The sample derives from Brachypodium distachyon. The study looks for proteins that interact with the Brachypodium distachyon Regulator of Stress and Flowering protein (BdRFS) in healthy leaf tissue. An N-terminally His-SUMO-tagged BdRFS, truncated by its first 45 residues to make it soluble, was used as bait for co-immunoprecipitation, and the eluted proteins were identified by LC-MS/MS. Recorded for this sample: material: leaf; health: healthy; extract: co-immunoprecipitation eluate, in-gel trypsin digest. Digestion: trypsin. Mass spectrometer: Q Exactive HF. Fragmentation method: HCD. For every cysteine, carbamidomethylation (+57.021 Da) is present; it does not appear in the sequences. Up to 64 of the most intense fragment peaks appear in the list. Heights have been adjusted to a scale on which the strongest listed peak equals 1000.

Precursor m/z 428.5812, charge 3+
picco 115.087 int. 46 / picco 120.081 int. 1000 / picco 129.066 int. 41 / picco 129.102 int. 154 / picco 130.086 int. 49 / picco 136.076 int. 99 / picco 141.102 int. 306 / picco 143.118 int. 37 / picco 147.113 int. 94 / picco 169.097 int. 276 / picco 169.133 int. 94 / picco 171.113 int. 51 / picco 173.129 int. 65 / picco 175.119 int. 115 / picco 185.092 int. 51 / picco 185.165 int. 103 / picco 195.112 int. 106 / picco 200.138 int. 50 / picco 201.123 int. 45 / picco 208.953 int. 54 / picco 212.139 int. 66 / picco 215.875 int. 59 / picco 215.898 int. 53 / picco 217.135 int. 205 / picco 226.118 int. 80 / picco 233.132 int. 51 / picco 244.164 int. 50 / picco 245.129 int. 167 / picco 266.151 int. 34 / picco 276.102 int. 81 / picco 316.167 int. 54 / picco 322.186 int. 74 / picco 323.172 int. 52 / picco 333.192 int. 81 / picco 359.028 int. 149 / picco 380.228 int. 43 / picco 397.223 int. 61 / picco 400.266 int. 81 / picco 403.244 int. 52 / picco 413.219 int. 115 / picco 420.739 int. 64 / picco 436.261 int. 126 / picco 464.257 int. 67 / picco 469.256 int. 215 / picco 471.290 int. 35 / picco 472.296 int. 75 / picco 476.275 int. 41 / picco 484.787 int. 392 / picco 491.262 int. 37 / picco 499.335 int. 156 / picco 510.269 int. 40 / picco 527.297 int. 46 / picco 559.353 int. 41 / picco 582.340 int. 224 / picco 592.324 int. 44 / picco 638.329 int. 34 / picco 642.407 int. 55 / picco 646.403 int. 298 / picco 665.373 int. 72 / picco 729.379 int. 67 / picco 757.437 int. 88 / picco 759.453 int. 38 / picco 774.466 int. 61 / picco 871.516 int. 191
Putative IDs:
1. FPAPPQFVRPK	0.99
PTMs: none; Theoretical neutral mass: 1282.7186 Da; Error: +2.4 ppm; Intensity explained: 62%; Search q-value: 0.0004; Species: Brachypodium distachyon
Ions assigned: 120.081: immonium F; 484.787: y8(2+); 141.102: internal PA-28; 646.403: y5; 169.097: internal PA; 217.135: a2; 871.516: y7; 245.129: b2; 499.335: y4; 129.102: y1-18; 436.261: y7(2+); 413.219: b4; 195.112: internal PP; 147.113: y1; 757.437: y6-17; 400.266: y3; 226.118: internal PQ; 774.466: y6; 316.167: b3; 323.172: internal PPQ; 403.244: internal FVR; 244.164: y2; 130.086: y1-17; 476.275: y8-17(2+); 510.269: b5; 491.262: internal PAPPQ; 266.151: internal PAP; 638.329: b6